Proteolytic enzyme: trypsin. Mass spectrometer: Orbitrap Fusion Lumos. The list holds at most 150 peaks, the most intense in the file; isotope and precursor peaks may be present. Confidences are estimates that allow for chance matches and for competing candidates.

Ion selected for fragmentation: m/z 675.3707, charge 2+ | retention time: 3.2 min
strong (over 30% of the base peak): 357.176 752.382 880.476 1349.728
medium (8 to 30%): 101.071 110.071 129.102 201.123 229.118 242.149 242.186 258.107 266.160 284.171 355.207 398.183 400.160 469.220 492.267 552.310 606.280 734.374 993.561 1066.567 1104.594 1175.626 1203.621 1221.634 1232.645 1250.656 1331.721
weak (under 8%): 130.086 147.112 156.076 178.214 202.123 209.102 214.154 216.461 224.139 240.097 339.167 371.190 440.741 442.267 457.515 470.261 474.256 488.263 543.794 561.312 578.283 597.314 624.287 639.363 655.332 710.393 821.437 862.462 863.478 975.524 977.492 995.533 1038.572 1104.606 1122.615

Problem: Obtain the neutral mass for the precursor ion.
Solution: Applying (m/z − 1.00728) × 2 yields 1348.727 Da.

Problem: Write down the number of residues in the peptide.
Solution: 11 residues.

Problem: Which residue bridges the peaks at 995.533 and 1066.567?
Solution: A residue mass of 71.037, that of alanine (A), matches the observed gap of 71.034.

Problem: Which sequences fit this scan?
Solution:
1) VEQLKPYHAHK (near certain)

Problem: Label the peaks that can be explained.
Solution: 147.112 is y1, 284.171 is y2, 355.207 is y3, 492.267 is y4, 655.332 is y5, 752.382 is y6, 880.476 is y7, 440.741 is y7++, 993.561 is y8, 561.312 is y9++, 1250.656 is y10, 229.118 is b2, 357.176 is b3, 470.261 is b4, 995.533 is b8, 1066.567 is b9, 1203.621 is b10, 129.102 is y1-H2O, 130.086 is y1-NH3, 266.160 is y2-H2O, 474.256 is y4-H2O, 1104.594 is y9-NH3, 1232.645 is y10-H2O, 339.167 is b3-H2O, 201.123 is a2, 442.267 is a4, 1038.572 is a9, 1175.626 is a10, 1349.728 is parent, 209.102 is HA internal, 214.154 is QL-CO internal, 240.097 is EQ-H2O internal, 242.149 is QL internal, 242.186 is LK internal, 258.107 is EQ internal, 371.190 is EQL internal, 398.183 is PYH internal, 469.220 is PYHA internal, 606.280 is PYHAH internal, 101.071 is immonium Q, 110.071 is immonium H

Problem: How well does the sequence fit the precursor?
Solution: Expected m/z 675.3699; deviation +1.2 ppm.